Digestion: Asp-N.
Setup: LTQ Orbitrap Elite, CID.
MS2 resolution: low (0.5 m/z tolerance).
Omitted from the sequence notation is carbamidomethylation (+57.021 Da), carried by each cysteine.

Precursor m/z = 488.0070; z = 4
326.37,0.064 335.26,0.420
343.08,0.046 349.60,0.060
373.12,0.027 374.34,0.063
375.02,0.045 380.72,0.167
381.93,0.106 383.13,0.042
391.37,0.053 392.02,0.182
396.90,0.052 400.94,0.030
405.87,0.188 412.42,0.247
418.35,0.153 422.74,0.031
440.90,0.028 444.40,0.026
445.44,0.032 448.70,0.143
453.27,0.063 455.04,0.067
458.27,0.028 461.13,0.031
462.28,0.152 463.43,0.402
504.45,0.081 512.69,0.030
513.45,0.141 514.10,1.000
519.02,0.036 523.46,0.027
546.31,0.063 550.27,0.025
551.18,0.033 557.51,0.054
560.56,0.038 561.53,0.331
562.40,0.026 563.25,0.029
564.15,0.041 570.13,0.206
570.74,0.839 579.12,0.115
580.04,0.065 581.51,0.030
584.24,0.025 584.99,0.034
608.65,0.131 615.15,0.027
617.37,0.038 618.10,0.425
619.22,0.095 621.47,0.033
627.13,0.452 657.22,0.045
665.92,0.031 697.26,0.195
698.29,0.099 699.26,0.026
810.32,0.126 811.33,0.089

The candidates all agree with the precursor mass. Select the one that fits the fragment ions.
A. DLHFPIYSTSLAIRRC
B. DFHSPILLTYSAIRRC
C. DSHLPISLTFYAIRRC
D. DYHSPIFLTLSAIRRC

Best fit: B

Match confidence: almost certain, 99%
Annotated peaks: 514.10 -> y8++, 570.74 -> y9++, 627.13 -> y10++, 335.26 -> y2, 463.43 -> y7++, 697.26 -> b6, 405.87 -> b7++, 380.72 -> y9+++, 418.35 -> y10+++, 462.28 -> b8++, 810.32 -> b7, 698.29 -> b6 13C, 584.24 -> b5